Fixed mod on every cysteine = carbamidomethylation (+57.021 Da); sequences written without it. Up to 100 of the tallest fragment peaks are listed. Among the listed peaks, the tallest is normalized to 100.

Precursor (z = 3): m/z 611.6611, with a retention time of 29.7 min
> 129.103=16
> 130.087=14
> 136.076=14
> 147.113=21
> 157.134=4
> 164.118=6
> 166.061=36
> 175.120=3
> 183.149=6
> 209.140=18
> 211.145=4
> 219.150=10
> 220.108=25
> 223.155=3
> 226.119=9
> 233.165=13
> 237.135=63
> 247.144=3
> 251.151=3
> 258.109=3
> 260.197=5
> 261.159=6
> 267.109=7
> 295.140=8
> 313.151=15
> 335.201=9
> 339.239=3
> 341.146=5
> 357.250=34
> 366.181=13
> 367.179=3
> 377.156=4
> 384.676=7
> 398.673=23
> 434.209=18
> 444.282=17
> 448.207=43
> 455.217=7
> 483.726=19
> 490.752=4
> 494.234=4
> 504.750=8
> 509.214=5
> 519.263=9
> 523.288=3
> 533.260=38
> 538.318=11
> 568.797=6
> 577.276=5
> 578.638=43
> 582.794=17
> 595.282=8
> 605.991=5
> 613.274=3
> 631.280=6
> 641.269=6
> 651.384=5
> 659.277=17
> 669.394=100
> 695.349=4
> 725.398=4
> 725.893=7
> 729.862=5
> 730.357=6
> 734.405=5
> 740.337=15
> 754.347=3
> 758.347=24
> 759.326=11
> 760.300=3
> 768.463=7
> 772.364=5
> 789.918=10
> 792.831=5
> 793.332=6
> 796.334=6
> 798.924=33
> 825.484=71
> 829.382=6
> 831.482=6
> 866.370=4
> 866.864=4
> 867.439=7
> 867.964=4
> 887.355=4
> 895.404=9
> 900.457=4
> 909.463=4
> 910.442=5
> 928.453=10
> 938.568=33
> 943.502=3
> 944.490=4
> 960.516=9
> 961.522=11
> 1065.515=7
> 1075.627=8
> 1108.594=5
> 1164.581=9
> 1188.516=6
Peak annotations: 147.113: y1 | 260.197: y2 | 357.250: y3 | 444.282: y4 | 669.394: y6 | 335.201: y6^2 | 768.463: y7 | 825.484: y8 | 938.568: y9 | 1075.627: y10 | 538.318: y10^2 | 734.405: y13^2 | 798.924: y14^2 | 578.638: y15^3 | 237.135: b2 | 366.181: b3 | 494.234: b4 | 595.282: b5 | 758.347: b6 | 895.404: b7 | 448.207: b7^2 | 504.750: b8^2 | 1065.515: b9 | 533.260: b9^2 | 1164.581: b10 | 582.794: b10^2 | 695.349: b12^2 | 129.103: y1-18 | 130.087: y1-17 | 339.239: y3-18 | 651.384: y6-18 | 725.398: y13-18^2 | 725.893: y13-17^2 | 789.918: y14-18^2 | 577.276: b5-18 | 740.337: b6-18 | 729.862: b13-18^2 | 730.357: b13-17^2 | 209.140: a2 | 605.991: precursor-17^3 | 183.149: int. PL-28 | 211.145: int. PL | 223.155: int. HL-28 | 226.119: int. PQ | 251.151: int. HL | 258.109: int. EQ | 267.109: int. HE | 295.140: int. PQS-18 | 313.151: int. PQS | 523.288: int. PQSPL | 136.076: Imm-Y | 367.179: b3 isotope
Likeliest peptide: VHEQTYHLGVPQSPLK
Match confidence: confident
Modifications: none | Elemental formula: C83H129N23O24 | Calculated monoisotopic mass: 1831.9581 Da | Precursor mass error: +1.8 ppm | Matched intensity: 69% | Backbone bonds with an ion: 14 of 15 | Observed mass: 1831.961 Da

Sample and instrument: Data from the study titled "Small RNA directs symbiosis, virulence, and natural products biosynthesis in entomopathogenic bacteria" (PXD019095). Sample origin: Photorhabdus laumondii. Digest: trypsin. For these measurements the instrument was Q Exactive.